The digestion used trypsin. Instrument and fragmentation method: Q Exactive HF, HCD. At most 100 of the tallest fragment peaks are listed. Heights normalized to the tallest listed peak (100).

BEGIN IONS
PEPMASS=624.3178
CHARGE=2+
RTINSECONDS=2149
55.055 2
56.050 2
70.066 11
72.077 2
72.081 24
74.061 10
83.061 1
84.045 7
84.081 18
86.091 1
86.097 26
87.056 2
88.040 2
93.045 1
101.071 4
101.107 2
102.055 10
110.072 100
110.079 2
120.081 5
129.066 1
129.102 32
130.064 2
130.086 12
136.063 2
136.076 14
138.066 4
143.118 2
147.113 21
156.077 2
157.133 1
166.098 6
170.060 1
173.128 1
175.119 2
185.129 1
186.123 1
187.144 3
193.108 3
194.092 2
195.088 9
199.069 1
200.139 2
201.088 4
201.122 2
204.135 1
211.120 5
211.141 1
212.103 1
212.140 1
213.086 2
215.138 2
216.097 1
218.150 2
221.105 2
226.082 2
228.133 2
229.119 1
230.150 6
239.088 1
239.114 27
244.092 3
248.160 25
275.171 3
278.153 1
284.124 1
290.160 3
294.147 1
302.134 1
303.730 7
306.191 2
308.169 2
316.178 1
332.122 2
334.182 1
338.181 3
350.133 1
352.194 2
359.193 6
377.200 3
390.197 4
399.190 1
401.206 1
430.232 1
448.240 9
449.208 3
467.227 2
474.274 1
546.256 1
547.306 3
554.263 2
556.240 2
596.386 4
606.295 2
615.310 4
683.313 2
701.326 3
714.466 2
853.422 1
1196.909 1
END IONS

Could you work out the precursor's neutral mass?
That works out to 1246.621 Da: (m/z − 1.00728) × 2.

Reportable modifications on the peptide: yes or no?
No, nothing to report.

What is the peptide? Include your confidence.
HTIDSFVAETK
Chance of being right: 0.99
Other contenders: none found

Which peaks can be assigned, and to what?
m/z 72.081: imm V
m/z 74.061: imm T
m/z 84.045: imm E-H2O
m/z 84.081: imm K-NH3
m/z 86.097: imm L/I
m/z 88.040: imm D
m/z 101.107: imm K
m/z 102.055: imm E
m/z 110.072: imm H
m/z 120.081: imm F
m/z 129.102: y1-H2O+
m/z 130.086: y1-NH3+
m/z 147.113: y1+
m/z 187.144: TI-CO internal
m/z 201.088: AE internal
m/z 201.122: ID-CO internal
m/z 211.120: a2+
m/z 215.138: TI internal
m/z 221.105: b2-H2O+
m/z 229.119: ID internal
m/z 230.150: y2-H2O+
m/z 239.114: b2+
m/z 248.160: y2+
m/z 284.124: AET-H2O internal
m/z 302.134: AET internal
m/z 332.122: DSF-H2O internal
m/z 334.182: b3-H2O+
m/z 350.133: DSF internal
m/z 352.194: b3+
m/z 359.193: y3-H2O+
m/z 377.200: y3+
m/z 430.232: y4-H2O+
m/z 448.240: y4+
m/z 449.208: b4-H2O+
m/z 467.227: b4+
m/z 547.306: y5+
m/z 554.263: b5+
m/z 615.310: parent-H2O++
m/z 683.313: b6-H2O+
m/z 701.326: b6+
m/z 853.422: b8-H2O+

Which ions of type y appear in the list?
y1, y2, y3, y4 and y5.

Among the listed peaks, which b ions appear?
b2, b3, b4, b5 and b6.